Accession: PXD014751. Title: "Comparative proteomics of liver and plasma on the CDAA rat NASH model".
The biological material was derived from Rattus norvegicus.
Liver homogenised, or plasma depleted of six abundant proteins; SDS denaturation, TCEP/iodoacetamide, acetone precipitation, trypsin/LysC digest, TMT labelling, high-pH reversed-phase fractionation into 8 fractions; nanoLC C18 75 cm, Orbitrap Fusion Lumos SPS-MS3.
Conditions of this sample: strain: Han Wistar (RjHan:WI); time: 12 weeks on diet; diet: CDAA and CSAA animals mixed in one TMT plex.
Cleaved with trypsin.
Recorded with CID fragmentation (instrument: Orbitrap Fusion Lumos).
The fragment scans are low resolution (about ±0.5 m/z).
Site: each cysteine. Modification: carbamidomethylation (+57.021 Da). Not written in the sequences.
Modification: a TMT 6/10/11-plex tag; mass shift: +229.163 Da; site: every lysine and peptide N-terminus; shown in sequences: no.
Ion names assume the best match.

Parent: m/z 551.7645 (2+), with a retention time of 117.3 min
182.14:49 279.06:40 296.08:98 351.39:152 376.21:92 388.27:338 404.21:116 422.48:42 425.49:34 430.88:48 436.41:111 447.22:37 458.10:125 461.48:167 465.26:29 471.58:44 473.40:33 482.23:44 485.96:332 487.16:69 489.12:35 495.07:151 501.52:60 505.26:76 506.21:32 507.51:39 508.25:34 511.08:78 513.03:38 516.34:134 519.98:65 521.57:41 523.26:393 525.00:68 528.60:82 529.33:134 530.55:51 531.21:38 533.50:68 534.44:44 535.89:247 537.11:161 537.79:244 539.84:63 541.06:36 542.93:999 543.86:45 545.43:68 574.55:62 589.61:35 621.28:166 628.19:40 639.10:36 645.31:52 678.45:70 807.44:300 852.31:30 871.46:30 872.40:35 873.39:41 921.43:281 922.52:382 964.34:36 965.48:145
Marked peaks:
182.14: y1
296.08: y2
482.23: y4
645.31: y5
621.28: b3
678.45: b4
807.44: b5
921.43: b6
279.06: y2-NH3
628.19: y5-NH3
542.93: parent-H2O++
Suggested sequence: EVYGENY [very high, 98%]
Modifications: only the fixed ones; Calculated monoisotopic mass: 1101.5181 Da; Precursor error: -3.4 ppm; Explained intensity: 29%; Cleavages seen: 5 of 6; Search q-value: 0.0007; Measured neutral mass: 1101.514 Da; Residues whose order the peaks leave open: E1-V2